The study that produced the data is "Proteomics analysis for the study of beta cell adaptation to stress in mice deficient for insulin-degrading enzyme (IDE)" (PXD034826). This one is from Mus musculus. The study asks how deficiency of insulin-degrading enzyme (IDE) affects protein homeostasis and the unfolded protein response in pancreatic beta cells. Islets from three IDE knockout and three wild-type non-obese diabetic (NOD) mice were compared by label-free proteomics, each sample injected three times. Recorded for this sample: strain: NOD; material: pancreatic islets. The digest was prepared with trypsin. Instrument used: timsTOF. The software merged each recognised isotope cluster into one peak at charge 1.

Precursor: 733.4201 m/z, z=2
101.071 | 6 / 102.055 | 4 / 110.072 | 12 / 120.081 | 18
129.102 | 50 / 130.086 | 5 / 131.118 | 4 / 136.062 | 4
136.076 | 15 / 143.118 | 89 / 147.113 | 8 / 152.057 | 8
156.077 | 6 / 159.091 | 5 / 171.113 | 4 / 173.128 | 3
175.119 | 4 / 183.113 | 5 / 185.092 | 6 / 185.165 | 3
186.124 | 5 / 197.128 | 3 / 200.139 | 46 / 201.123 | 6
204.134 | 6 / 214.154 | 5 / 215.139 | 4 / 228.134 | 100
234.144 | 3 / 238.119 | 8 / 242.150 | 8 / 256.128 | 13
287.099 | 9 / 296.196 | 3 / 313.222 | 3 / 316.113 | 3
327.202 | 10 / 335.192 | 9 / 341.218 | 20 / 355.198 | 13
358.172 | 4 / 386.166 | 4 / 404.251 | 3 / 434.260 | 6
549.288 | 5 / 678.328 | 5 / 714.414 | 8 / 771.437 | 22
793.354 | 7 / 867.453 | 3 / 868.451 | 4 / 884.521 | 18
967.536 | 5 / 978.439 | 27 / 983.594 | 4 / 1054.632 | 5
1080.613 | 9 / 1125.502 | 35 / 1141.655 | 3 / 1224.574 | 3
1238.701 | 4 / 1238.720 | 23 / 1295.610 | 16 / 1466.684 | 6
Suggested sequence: (cam)-VAPSAVLGPNVSIGK (favoured, 70%)
Observed mass: 1464.826 Da
Assigned peaks: 147.113 [y1 +K]; 204.134 [y2 +G]; 404.251 [y4 +SI]; 714.414 [y7 +PNV]; 771.437 [y8 +G]; 884.521 [y9 +L]; 983.594 [y10 +V]; 1054.632 [y11 +A]; 1141.655 [y12 +S]; 1238.701 [y13 +P]; 228.134 [b2 +(cam)-VA]; 130.086 [y1-NH3]; 186.124 [y2-H2O]; 129.102 [a1]; 200.139 [a2]; 238.119 [internal-APS-H2O]; 256.128 [internal-APS]; 341.218 [internal-AVLG]; 355.198 [internal-PSAV]